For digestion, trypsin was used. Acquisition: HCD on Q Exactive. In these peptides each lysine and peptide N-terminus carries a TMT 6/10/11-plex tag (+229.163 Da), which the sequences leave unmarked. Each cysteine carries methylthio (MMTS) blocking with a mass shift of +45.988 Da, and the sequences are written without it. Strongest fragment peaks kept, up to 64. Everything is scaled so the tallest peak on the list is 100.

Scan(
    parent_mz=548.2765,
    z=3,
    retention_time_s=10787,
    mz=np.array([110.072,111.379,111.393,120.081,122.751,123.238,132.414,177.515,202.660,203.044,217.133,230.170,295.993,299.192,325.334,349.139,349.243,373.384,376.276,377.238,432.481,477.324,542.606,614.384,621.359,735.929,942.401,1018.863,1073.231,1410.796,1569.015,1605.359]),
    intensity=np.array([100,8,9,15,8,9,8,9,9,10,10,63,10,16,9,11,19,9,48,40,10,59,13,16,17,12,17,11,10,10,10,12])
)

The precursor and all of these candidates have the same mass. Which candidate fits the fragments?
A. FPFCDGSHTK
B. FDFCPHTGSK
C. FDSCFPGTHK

Candidate A. In terms of matched b and y ions, the counts are 6 for A, 2 for B and 3 for C.

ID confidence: 0.99
Peak annotations: imm. H at 110.072, imm. F at 120.081, intact tag at 230.170, a1 at 349.243, y1 at 376.276, b1 at 377.238, y2 at 477.324, prec-NH3+++ at 542.606, y3 at 614.384, b3 at 621.359, b6 at 942.401